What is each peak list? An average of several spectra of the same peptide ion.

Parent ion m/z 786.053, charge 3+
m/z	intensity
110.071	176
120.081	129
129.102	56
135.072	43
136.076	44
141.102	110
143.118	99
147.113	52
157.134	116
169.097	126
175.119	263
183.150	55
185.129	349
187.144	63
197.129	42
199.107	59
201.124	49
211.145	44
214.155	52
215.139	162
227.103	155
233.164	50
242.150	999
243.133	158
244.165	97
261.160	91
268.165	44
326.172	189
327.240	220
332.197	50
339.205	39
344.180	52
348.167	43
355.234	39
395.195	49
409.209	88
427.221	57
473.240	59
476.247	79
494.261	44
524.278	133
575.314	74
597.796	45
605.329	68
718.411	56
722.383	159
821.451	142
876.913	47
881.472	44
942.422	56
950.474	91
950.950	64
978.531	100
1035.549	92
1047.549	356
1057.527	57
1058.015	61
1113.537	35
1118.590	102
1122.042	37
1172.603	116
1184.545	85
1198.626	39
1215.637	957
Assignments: [(175.119, "y1 +R"), (605.329, "y5"), (718.411, "y6 +I"), (881.472, "y7 +Y"), (978.531, "y8 +P"), (1035.549, "y9 +G"), (1172.603, "y10 +H"), (876.913, "y15^2+"), (1057.527, "y18^2+ +TLF"), (1122.042, "y19^2+ +E"), (243.133, "b2 +IE"), (344.180, "b3 +T"), (1047.549, "b9"), (1184.545, "b10 +D[Cation:Na]"), (1113.537, "y19-17^2+"), (326.172, "b3-18"), (215.139, "a2"), (476.247, "int(LFTN)"), (110.071, "Imm-H"), (120.081, "Imm-F"), (136.076, "Imm-Y"), (1058.015, "y18^2+ isotope")]
Putative peptide: IETLFTNDLDHGPYISETLR and a sodium ion in place of a proton (+21.982 Da), position not fixed by the fragments (secure)
Source protein: DNA-directed RNA polymerase subunit beta (rpoB, P0A8V2); Residues: 333-352; Protein's organism: Escherichia coli

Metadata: Sample species: Escherichia coli. Fragmented by HCD.